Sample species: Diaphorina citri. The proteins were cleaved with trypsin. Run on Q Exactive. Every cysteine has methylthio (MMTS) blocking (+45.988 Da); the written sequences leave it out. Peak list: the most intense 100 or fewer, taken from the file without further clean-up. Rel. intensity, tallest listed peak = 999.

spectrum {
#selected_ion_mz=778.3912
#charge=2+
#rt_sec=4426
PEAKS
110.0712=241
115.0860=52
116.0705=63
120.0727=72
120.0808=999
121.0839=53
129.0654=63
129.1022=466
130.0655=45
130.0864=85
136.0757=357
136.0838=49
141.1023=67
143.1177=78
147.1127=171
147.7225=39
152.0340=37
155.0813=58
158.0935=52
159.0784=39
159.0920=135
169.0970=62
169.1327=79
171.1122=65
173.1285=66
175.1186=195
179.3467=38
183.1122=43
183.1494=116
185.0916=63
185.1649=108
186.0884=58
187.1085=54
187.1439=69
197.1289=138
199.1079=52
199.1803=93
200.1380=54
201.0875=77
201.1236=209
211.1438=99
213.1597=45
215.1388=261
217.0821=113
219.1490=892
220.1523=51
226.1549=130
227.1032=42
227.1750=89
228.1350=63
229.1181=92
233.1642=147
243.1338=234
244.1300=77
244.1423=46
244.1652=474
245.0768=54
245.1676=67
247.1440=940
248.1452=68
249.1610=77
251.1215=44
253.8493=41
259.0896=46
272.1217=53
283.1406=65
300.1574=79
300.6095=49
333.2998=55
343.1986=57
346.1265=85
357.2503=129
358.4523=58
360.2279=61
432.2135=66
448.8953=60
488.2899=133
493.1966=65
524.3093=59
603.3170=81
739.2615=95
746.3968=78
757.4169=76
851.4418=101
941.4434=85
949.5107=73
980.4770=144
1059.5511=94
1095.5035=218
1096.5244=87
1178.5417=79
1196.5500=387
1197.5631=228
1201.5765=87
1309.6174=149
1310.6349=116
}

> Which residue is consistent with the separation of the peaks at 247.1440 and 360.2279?
Spacing 113.0839 -> leucine or isoleucine (L/I), residue mass 113.0841.

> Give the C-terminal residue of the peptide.
Lysine (K)

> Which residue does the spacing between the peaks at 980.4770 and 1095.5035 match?
For a gap of 115.0265, the match is aspartate (D), with residue mass 115.0269.

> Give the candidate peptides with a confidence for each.
1. VFITDEFTDMLPK (almost certain, 99%)

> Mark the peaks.
y1 147.1127 | y2 244.1652 | y3 357.2503 | y4 488.2899 | y5 603.3170 | y8 980.4770 | y9 1095.5035 | y10 1196.5500 | b2 247.1440 | b3 360.2279 | y1-H2O 129.1022 | y1-NH3 130.0864 | y2-H2O 226.1549 | y10-H2O 1178.5417 | a2 219.1490 | int LP-CO 183.1494 | int IT-CO 187.1439 | int IT-H2O 197.1289 | int LP 211.1438 | int IT 215.1388 | int TD 217.0821 | int DE 245.0768 | int TDE 346.1265 | int TDEF 493.1966 | imm. F 120.0808 | imm. F M+1 121.0839 | a2 M+1 220.1523 | y2 M+1 245.1676 | b2 M+1 248.1452 | y10 M+1 1197.5631

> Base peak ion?
m/z 120.0808 = imm. F; the immonium ion of phenylalanine.

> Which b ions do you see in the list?
b2 and b3.

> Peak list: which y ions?
y1, y2, y3, y4, y5, y8, y9 and y10.

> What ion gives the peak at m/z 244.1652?
The peak at m/z 244.1652 is y2: the last 2 residues (PK), charge 1+.